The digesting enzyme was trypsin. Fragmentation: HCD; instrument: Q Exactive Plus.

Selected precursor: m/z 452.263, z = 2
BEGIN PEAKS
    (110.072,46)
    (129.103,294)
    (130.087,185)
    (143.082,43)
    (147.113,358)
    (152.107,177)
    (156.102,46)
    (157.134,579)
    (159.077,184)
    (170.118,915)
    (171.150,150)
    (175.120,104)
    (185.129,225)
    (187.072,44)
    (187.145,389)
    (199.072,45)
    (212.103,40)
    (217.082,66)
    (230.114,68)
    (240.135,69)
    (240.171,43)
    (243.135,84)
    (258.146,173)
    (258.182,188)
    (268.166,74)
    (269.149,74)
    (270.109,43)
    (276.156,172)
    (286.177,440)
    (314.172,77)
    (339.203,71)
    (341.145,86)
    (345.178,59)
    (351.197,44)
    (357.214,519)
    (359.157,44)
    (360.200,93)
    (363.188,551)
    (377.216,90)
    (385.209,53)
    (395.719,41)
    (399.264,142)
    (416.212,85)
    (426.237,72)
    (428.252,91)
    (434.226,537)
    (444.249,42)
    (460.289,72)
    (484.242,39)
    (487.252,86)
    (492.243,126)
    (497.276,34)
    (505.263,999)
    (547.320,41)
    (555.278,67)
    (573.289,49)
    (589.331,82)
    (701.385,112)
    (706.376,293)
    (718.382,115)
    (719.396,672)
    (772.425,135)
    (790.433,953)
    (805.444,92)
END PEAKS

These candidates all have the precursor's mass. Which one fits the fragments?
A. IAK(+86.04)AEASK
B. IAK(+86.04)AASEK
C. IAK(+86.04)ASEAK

The answer is B, IAK(+86.04)AASEK.

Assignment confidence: strong
Peak labels: {"505.263": "y5", "790.433": "y7", "719.396": "y6", "157.134": "a2", "363.188": "y3", "434.226": "y4", "357.214": "int AK(+86.04)A", "286.177": "int AK(+86.04)", "147.113": "y1", "129.103": "y1-H2O", "185.129": "b2", "258.182": "int AK(+86.04)-CO", "130.087": "y1-NH3", "159.077": "int AS", "258.146": "y2-H2O", "276.156": "y2", "399.264": "b3", "772.425": "y7-H2O", "701.385": "y6-H2O", "360.200": "y6++", "428.252": "int AK(+86.04)AA", "487.252": "y5-H2O", "416.212": "y4-H2O", "230.114": "int AAS", "217.082": "int SE", "345.178": "y3-H2O", "199.072": "int SE-H2O", "359.157": "int AASE", "351.197": "y6-H2O++", "143.082": "int AA", "444.249": "int K(+86.04)AAS", "395.719": "y7++", "212.103": "int AAS-H2O"}